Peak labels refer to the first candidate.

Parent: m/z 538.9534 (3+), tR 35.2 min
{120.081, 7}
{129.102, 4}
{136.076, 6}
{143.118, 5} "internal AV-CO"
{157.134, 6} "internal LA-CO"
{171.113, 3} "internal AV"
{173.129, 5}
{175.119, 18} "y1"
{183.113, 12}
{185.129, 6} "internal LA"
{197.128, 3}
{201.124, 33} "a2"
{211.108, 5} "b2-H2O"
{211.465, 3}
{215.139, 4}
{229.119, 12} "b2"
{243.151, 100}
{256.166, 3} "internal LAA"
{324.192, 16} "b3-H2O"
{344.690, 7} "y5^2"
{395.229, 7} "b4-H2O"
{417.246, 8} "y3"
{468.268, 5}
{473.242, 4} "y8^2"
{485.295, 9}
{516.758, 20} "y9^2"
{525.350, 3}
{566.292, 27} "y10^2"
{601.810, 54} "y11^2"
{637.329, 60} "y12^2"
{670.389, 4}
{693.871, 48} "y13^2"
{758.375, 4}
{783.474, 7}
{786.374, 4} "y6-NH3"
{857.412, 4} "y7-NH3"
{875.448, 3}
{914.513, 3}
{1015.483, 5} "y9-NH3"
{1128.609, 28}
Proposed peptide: EVLAAVSAADRDIER
Confidence in the match: 0.99
Molecular formula: C67H115N21O25; Mass error: +0.7 ppm; Intensity explained: 63%; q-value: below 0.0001; Protein match: HTH-type transcriptional regulator MetR (H16_B1580, Q0K0V7); Location: 71-85; Organism: Cupriavidus necator; Precursor neutral mass: 1613.838 Da

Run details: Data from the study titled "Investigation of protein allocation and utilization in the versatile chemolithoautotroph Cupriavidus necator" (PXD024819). Material from Cupriavidus necator H16 was analysed. Experimental condition: strain: H16 (DSM 428); genome: GCA_000009285.2; material: whole cells; setting: chemostat steady state; medium: minimal medium, ammonium limitation (fructose carbon source); dilution rate: 0.25 per hour. Digestion: trypsin. Mass spectrometer Q Exactive HF, fragmentation HCD.